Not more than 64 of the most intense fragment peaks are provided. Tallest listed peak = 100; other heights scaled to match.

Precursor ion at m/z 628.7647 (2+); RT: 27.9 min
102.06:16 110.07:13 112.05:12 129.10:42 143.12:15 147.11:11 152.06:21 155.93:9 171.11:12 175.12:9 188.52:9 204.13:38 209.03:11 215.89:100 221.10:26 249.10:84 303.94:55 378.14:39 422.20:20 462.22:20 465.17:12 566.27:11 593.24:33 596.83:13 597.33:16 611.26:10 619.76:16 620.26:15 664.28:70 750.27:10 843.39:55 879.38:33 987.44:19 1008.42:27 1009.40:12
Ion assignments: 147.11 = y1, 204.13 = y2, 462.22 = y4, 879.38 = y8, 1008.42 = y9, 249.10 = b2, 378.14 = b3, 465.17 = b4, 129.10 = y1-H2O, 221.10 = a2, 619.76 = precursor-H2O²⁺, 620.26 = precursor-NH3²⁺, 102.06 = imm E, 110.07 = imm H
Possible identities:
1) [Gln->pyro-Glu]-QHESQAMEEGK | confident, 99%
Theoretical neutral mass: 1255.5139 Da
Matched intensity: 43%
Residues the ladder does not order: Q1-H2, Q5-M7

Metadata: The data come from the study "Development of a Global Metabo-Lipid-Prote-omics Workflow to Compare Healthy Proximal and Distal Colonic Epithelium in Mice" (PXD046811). Sample: Mus musculus. Experimental condition: genotype: wild type; health: healthy. The sample was digested using trypsin. Acquisition details: instrument Q Exactive HF-X, fragmentation HCD.